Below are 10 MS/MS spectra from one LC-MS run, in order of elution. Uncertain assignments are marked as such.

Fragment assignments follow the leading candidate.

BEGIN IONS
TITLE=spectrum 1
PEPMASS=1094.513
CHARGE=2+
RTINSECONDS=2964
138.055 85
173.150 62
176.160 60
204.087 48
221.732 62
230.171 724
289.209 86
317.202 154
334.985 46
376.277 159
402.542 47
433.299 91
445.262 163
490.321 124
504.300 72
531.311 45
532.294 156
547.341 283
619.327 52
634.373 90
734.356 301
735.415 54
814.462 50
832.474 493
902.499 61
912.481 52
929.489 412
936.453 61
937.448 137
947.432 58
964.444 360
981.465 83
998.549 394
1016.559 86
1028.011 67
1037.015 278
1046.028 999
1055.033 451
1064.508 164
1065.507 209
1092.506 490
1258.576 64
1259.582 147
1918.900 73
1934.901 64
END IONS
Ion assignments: {"intact tag": 230.171, "y7": 832.474, "b8": 1092.506, "y9-H3PO4": 998.549, "b7": 964.444, "b5": 734.356, "y4": 547.341, "a8 isotope": 1065.507, "a8": 1064.508, "b2": 445.262, "y1": 376.277, "b3": 532.294, "b1": 317.202, "y3": 490.321, "y2": 433.299, "y5": 634.373, "a1": 289.209, "y8-H2O": 981.465, "a3": 504.300, "b10-H3PO4": 1258.576, "a7": 936.453, "y6": 735.415, "b4": 619.327, "y7-H2O": 814.462}
First choice: (+229.16)-SQSSDTEQPS(+79.97)PTSGGGK(+229.16), probability 99%
Formula: C80[13C]8H145N22[15N]2O38P
Share of listed intensity explained: 59%
Observed mass: 2187.011 Da

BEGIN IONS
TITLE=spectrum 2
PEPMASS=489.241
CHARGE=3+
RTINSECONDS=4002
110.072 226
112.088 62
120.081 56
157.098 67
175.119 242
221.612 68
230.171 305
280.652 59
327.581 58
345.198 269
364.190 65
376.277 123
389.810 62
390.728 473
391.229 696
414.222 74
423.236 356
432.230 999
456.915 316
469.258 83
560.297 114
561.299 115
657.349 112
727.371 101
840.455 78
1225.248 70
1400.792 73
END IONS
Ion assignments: {"b2": 432.230, "y3": 423.236, "intact tag": 230.171, "b1": 345.198, "y1": 175.119, "imm(H)": 110.072, "y4": 560.297, "y5": 657.349, "b2-H2O": 414.222, "imm(R-NH3)": 112.088, "y4 2+": 280.652, "imm(F)": 120.081}
First choice: (+229.16)-DSPIS(+79.97)PHFTR, probability 98%
Formula: C59[13C]4H98N16[15N]O21P
Share of listed intensity explained: 54%
Observed mass: 1464.701 Da

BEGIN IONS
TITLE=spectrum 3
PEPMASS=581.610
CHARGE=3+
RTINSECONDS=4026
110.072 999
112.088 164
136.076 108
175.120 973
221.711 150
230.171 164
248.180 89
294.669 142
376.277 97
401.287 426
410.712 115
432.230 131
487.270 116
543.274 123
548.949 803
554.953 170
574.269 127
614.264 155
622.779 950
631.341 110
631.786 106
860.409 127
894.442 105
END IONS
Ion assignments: {"imm(H)": 110.072, "y1": 175.120, "b9-H3PO4 2+": 622.779, "p-H3PO4 3+": 548.949, "y3": 401.287, "imm(R-NH3)": 112.088, "intact tag": 230.171, "b3 2+": 294.669, "b2": 432.230, "b5-H3PO4 2+": 410.712, "y5": 631.341, "imm(Y)": 136.076, "y8-H3PO4": 894.442}
First choice: (+229.16)-SDRYS(+79.97)GHDDLIR, probability 99%
Formula: C67[13C]4H113N21[15N]O27P
Share of listed intensity explained: 80%
Observed mass: 1741.808 Da

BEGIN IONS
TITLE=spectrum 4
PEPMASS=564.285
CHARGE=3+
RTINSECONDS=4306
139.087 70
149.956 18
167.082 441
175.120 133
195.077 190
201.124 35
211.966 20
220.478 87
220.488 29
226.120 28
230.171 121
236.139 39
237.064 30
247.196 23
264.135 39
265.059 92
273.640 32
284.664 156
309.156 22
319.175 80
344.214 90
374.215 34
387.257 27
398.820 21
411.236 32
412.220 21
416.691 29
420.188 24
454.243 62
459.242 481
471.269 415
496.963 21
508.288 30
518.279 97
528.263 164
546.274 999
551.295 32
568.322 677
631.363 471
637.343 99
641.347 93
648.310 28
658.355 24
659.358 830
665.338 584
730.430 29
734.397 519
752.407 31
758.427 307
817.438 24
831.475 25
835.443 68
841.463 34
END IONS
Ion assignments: {"b3": 546.274, "b4": 659.358, "y5": 568.322, "y7-H3PO4": 734.397, "b2": 459.242, "a4": 631.363, "y4": 471.269, "b5": 758.427, "b3-H2O": 528.263, "y5 2+": 284.664, "y1": 175.120, "intact tag": 230.171, "y6-H3PO4": 637.343, "a3": 518.279, "b4-H2O": 641.347, "PS(+79.97) internal": 265.059, "b1": 344.214, "y6-H3PO4 2+": 319.175, "y8-H3PO4": 835.443, "y4-NH3": 454.243, "y4 2+": 236.139, "SI internal": 201.124, "b6-H2O": 841.463, "y3": 374.215, "y5-NH3": 551.295, "PS(+79.97)-CO internal": 237.064, "a5": 730.430, "y7 2+": 416.691, "PQ internal": 226.120}
First choice: (+229.16)-NDSIVTPS(+79.97)PPQAR, probability 98%
Formula: C66[13C]4H117N19[15N]O26P
Share of listed intensity explained: 77%
Observed mass: 1689.833 Da

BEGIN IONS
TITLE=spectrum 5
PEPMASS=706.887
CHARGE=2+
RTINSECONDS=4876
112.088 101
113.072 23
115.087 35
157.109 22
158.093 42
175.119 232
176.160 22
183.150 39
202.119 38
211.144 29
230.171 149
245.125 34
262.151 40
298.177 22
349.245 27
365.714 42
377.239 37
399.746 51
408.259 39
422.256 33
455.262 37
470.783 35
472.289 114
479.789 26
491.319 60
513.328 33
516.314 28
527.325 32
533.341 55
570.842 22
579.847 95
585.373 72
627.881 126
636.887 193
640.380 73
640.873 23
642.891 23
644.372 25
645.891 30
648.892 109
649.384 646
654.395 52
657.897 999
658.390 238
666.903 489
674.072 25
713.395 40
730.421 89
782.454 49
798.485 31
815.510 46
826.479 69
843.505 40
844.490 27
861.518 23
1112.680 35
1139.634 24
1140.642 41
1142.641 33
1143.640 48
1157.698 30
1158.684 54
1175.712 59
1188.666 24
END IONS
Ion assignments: {"p-H3PO4 2+": 657.897, "y1": 175.119, "intact tag": 230.171, "y4": 472.289, "imm(R-NH3)": 112.088, "b4-H3PO4": 730.421, "y5": 585.373, "b2": 533.341, "y6-H3PO4": 654.395, "y7-H3PO4": 782.454, "y1-NH3": 158.093, "b4-H3PO4 2+": 365.714, "y2": 262.151, "b5-H3PO4": 843.505, "y4-NH3": 455.262, "b1": 377.239, "b6-H3PO4 2+": 470.783, "y2-NH3": 245.125, "b5-H3PO4 2+": 422.256, "b7-H3PO4 2+": 527.325, "b2-NH3": 516.314, "a1": 349.245, "b3-NH3": 644.372, "PLS internal": 298.177, "y1-H2O": 157.109, "b8-H3PO4 2+": 570.842}
First choice: (+229.16)-FRQS(+79.97)LPLSR, probability 99%
Formula: C57[13C]4H103N17[15N]O18P
Share of listed intensity explained: 44%
Observed mass: 1411.759 Da

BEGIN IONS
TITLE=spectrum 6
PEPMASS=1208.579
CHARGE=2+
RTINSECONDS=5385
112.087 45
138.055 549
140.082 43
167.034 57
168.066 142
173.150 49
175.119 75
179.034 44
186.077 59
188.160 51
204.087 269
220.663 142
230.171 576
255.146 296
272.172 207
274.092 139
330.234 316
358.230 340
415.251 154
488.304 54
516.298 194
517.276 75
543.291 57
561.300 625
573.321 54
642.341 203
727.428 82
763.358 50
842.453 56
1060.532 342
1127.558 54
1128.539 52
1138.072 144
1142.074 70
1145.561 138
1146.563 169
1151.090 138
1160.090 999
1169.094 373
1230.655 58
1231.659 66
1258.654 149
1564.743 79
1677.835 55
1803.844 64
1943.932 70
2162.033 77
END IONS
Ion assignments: {"y5": 561.300, "intact tag": 230.171, "y10": 1060.532, "b1": 358.230, "a1": 330.234, "y2-NH3": 255.146, "y2": 272.172, "b5-H3PO4": 642.341, "b3": 516.298, "b10-H3PO4 isotope": 1146.563, "b2": 415.251, "b11-H3PO4": 1258.654, "b10-H3PO4": 1145.561, "y1": 175.119, "y5-H2O": 543.291, "b7-H3PO4": 842.453, "a3": 488.304, "b4": 573.321, "y7": 763.358, "imm(R-NH3)": 112.087}
First choice: (+229.16)-QGTGS(+79.97)LSESSIPSISDTSTPR, probability 60%; alternatively (+229.16)-QGTGSLS(+79.97)ESSIPSISDTSTPR, probability 15%; alternatively (+229.16)-QGTGSLSES(+79.97)SIPSISDTSTPR, probability 10%; alternatively (+229.16)-QGTGSLSESS(+79.97)IPSISDTSTPR, probability 10%
The peaks do not settle the modification site.
Observed mass: 2415.143 Da

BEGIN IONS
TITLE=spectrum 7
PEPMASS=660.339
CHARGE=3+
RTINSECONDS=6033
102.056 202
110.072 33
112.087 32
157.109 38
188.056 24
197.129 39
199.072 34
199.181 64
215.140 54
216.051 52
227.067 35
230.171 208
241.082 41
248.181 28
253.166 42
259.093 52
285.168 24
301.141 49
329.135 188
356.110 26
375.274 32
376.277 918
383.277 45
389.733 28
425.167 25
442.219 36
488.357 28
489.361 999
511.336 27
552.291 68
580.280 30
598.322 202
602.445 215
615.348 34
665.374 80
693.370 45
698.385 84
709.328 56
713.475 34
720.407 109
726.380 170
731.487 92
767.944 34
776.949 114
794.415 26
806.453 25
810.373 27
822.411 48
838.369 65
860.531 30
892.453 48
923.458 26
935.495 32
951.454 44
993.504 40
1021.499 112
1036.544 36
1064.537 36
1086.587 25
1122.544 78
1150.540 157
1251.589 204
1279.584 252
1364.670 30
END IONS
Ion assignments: {"y2": 489.361, "y1": 376.277, "b9-H3PO4": 1279.584, "y3": 602.445, "intact tag": 230.171, "imm(E)": 102.056, "y10-H3PO4 2+": 726.380, "b8-H3PO4": 1150.540, "y4": 731.487, "y4-H2O": 713.475, "y11-NH3 2+": 810.373}
First choice: (+229.16)-LSQDS(+79.97)S(+79.97)QIELLK(+229.16), probability 50%; alternatively (+229.16)-LS(+79.97)QDS(+79.97)SQIELLK(+229.16), probability 25%; alternatively (+229.16)-LS(+79.97)QDSS(+79.97)QIELLK(+229.16), probability 15%
The peaks do not settle the modification site.
Observed mass: 1977.995 Da

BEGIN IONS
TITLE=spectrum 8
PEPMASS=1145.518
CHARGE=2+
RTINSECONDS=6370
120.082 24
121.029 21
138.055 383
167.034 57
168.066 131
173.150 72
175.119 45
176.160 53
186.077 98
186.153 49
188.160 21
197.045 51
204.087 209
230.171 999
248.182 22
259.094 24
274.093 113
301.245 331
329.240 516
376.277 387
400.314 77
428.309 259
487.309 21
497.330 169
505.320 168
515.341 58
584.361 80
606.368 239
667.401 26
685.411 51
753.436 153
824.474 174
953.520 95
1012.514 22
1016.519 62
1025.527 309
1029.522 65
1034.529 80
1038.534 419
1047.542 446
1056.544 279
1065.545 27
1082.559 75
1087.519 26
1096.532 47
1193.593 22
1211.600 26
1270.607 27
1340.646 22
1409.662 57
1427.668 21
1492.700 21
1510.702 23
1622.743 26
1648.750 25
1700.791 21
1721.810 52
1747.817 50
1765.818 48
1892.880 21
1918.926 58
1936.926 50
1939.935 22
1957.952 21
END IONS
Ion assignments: {"intact tag": 230.171, "b1": 329.240, "y1": 376.277, "a1": 301.245, "b2": 428.309, "y3": 606.368, "y5": 824.474, "b3-H2O": 497.330, "y2": 505.320, "y4": 753.436, "y6": 953.520, "b4-H3PO4": 584.361, "a2": 400.314, "y7": 1082.559, "b3": 515.341, "y10-H3PO4": 1409.662, "b5-H3PO4": 685.411, "p-H3PO4 2+": 1096.532, "y8": 1211.600, "EE internal": 259.094, "imm(F)": 120.082, "y9": 1340.646, "y8-H2O": 1193.593, "y2-H2O": 487.309}
First choice: (+229.16)-VVSS(+79.97)TS(+79.97)EEEEAFTEK(+229.16), probability 75%; alternatively (+229.16)-VVS(+79.97)STS(+79.97)EEEEAFTEK(+229.16), probability 10%; alternatively (+229.16)-VVSST(+79.97)S(+79.97)EEEEAFTEK(+229.16), probability 10%
The peaks do not settle the modification site.
Observed mass: 2289.021 Da

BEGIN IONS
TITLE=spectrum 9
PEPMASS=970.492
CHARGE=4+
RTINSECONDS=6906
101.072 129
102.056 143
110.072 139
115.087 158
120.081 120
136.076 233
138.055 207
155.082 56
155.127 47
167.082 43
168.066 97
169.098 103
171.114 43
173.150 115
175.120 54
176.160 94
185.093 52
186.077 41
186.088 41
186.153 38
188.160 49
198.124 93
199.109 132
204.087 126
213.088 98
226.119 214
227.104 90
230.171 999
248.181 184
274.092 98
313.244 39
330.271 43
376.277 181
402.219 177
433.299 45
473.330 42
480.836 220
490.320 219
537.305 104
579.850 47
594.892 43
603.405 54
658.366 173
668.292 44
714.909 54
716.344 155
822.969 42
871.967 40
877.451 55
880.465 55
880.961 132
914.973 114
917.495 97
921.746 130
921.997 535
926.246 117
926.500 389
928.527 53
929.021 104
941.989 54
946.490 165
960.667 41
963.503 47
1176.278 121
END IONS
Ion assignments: {"intact tag": 230.171, "y5 2+": 480.836, "y3": 490.320, "y1": 376.277, "b2": 402.219, "b9 2+": 658.366, "b6": 716.344, "imm(E)": 102.056, "imm(Q)": 101.072, "b14-H3PO4 2+": 914.973, "b7 2+": 537.305, "b13 2+": 880.465, "y4": 603.405, "b10 2+": 714.909, "b15-H3PO4 2+": 963.503, "y2": 433.299, "y7 2+": 594.892, "y5": 960.667}
First choice: (+229.16)-GDAAGDK(+229.16)LELSEDS(+79.97)PNS(+79.97)EQELDK(+229.16)IGGK(+229.16), probability 95%
Formula: C147[13C]16H270N36[15N]4O63P2
Share of listed intensity explained: 37%
Observed mass: 3877.939 Da

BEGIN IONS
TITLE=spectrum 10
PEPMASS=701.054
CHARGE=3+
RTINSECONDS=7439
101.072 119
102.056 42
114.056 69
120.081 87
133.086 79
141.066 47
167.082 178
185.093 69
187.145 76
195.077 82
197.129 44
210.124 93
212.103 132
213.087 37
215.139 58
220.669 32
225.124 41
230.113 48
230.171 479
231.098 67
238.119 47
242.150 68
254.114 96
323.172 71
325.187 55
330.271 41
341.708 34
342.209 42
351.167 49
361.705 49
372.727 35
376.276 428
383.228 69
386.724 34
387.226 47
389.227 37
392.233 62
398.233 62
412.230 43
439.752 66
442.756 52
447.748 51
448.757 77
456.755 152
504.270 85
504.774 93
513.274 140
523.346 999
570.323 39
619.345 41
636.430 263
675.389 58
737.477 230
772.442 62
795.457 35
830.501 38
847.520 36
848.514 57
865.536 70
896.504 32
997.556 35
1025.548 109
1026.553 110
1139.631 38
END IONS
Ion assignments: {"y2": 523.346, "intact tag": 230.171, "y1": 376.276, "y3": 636.430, "y4": 737.477, "b2-H2O": 167.082, "b8-H3PO4 2+": 513.274, "QT-H2O internal": 212.103, "imm(Q)": 101.072, "b8-H3PO4 isotope": 1026.553, "b8-H3PO4": 1025.548, "b3-H3PO4": 254.114, "imm(F)": 120.081, "b7-H3PO4 2+": 448.757, "TI-CO internal": 187.145, "y5": 865.536, "b2": 185.093, "b1": 114.056, "IQ internal": 242.150, "TE internal": 231.098, "b6-H3PO4 2+": 398.233, "PSK(+229.16)TE internal": 772.442, "TI internal": 215.139, "SK(+229.16)TE internal": 675.389, "y5-NH3": 848.514, "b4-H3PO4": 351.167, "QT internal": 230.113, "TI-H2O internal": 197.129, "imm(E)": 102.056, "TE-H2O internal": 213.087, "y5-H2O": 847.520, "b6-H3PO4": 795.457, "b7-H3PO4": 896.504}
First choice: (+42.01)-AAS(+79.97)PSK(+229.16)TEIQTIFK(+229.16), probability 95%
Formula: C86[13C]8H156N19[15N]2O30P
Share of listed intensity explained: 72%
Observed mass: 2100.140 Da

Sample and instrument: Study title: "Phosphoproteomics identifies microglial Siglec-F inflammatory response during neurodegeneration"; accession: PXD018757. This one is from Mus musculus. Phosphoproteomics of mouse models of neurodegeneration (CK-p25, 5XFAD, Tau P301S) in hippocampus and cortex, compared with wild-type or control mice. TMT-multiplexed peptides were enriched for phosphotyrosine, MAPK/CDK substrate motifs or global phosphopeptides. Conditions of this sample: method: TMT labelled, phosphopeptide enrichment, LC-MS/MS. For digestion, trypsin was used. Which fragmentation method? HCD.